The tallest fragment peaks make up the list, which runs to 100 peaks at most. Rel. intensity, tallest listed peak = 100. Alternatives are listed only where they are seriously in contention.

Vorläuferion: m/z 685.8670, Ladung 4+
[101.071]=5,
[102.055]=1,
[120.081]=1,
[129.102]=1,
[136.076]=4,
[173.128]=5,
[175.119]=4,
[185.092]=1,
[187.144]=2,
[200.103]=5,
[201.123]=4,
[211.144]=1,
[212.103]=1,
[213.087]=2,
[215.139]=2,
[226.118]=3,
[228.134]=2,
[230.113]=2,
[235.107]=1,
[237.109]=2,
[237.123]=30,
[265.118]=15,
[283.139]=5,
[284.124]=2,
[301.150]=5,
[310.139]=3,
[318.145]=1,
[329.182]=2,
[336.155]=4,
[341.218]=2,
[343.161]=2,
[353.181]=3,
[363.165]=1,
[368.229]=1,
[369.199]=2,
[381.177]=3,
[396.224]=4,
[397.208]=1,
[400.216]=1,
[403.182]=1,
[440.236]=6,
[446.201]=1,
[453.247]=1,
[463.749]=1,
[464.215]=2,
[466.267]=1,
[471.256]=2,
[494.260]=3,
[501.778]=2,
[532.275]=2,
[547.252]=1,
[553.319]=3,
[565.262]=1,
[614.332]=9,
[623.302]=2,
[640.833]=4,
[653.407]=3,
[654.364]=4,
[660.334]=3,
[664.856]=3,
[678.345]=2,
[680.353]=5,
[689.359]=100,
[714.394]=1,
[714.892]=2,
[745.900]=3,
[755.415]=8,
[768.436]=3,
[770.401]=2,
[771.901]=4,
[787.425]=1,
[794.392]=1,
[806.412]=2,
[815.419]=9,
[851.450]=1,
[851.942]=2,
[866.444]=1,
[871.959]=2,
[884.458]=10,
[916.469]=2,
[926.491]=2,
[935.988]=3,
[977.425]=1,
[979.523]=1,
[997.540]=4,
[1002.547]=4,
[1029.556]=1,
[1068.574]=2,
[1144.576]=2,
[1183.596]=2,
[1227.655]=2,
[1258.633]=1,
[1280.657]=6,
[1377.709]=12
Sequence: SLQAAGLEVGAISDVTPQPHN[+0.9840]GVRPPK with an M+1 precursor (0.80)
Neutral mass: 2739.439 Da (M+1 peak)
Fragment assignments: 341.22 (y3); 653.41 (y6); 768.44 (y7); 453.25 (y8^2); 1002.55 (y9); 501.78 (y9^2); 1227.66 (y11); 614.33 (y11^2); 664.86 (y12^2); 714.39 (y13^2); 771.90 (y14^2); 815.42 (y15^2); 871.96 (y16^2); 935.99 (y18^2); 201.12 (b2); 329.18 (b3); 400.22 (b4); 471.26 (b5); 770.40 (b8); 926.49 (b10); 997.54 (b11); 129.10 (y1-H2O); 806.41 (y15-H2O^2); 851.45 (b9-H2O); 979.52 (b11-H2O); 173.13 (a2); 101.07 (immonium Q); 102.06 (immonium E); 714.89 (y13^2 M+1)

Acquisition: Organisms in this study: Homo sapiens and Mycobacterium tuberculosis H37Rv. Conditions of this sample: material: exhaled breath condensate; extract: total protein, trypsin digest. Digestion was done with trypsin. Instrument | Q Exactive HF-X.